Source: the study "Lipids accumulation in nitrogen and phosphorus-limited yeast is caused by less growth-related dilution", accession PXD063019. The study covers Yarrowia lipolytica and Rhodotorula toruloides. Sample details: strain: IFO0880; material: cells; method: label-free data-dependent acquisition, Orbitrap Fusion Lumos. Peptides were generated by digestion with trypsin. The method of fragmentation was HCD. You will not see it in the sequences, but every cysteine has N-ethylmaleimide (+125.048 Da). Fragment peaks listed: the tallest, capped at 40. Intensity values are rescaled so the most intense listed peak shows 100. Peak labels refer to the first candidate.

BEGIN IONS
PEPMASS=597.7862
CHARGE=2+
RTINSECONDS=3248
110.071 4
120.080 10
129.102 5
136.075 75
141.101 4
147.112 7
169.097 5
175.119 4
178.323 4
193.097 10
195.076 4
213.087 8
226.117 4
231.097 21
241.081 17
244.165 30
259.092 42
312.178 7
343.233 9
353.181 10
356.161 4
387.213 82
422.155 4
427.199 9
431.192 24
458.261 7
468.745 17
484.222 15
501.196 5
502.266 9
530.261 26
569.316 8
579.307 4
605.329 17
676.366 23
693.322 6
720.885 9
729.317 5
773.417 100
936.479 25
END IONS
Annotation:
147.11	y1 +K
244.17	y2 +P
343.23	y3 +V
458.26	y4 +D
605.33	y5 +F
676.37	y6 +A
773.42	y7 +P
387.21	y7(2+)
936.48	y8 +Y
468.75	y8(2+)
259.09	b2 +EE
422.16	b3 +Y
129.10	y1-18
241.08	b2-18
501.20	b4-18
231.10	a2
141.10	int(PA-28)
169.10	int(PA)
431.19	int(PAFD)
530.26	int(PAFDV)
120.08	F immonium
136.08	Y immonium
Best hit: EEYPAFDVPK - 99%
PTMs: none | Chemical formula: C56H79N11O18 | Calculated monoisotopic mass: 1193.5605 Da | Share of listed intensity explained: 82% | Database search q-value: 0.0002 | From protein: Uracil-DNA glycosylase (UNG1, A0A061B9F8) | Observed mass: 1193.558 Da